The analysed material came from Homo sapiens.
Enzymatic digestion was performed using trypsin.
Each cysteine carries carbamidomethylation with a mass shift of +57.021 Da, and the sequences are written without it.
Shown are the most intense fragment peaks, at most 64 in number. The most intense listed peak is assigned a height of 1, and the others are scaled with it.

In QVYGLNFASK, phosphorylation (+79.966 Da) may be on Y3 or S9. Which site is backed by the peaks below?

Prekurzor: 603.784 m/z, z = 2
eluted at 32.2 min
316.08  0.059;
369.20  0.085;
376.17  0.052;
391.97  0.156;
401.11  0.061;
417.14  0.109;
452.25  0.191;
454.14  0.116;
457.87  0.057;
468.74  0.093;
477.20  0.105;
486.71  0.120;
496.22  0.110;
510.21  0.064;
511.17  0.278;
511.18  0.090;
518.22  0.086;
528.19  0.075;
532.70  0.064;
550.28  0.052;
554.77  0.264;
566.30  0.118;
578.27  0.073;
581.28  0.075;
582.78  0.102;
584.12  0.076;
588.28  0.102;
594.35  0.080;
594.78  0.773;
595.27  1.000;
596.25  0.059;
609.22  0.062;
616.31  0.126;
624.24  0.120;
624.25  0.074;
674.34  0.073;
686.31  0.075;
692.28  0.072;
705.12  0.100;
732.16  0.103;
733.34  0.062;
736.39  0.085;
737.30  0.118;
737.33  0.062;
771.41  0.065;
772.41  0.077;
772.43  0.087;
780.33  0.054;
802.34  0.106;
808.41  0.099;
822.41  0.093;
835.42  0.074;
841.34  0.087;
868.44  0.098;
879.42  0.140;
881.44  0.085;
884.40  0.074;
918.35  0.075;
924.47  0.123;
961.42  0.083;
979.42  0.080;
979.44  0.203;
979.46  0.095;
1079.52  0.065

The answer is Y3, corresponding to QVY[Phospho]GLNFASK. Modification at Y3 explains y4 at 452.25, y5 at 566.30 and y7 at 736.39; modification at S9 does not.

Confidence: 99%
Annotation:
  452.25 y4
  454.14 b3-NH3
  511.17 b4-NH3
  528.19 b4
  566.30 y5
  594.78 p-H2O++
  595.27 p-NH3++
  624.24 b5-NH3
  736.39 y7
  737.30 b6-H2O
  961.42 y8-H2O
  979.42 y8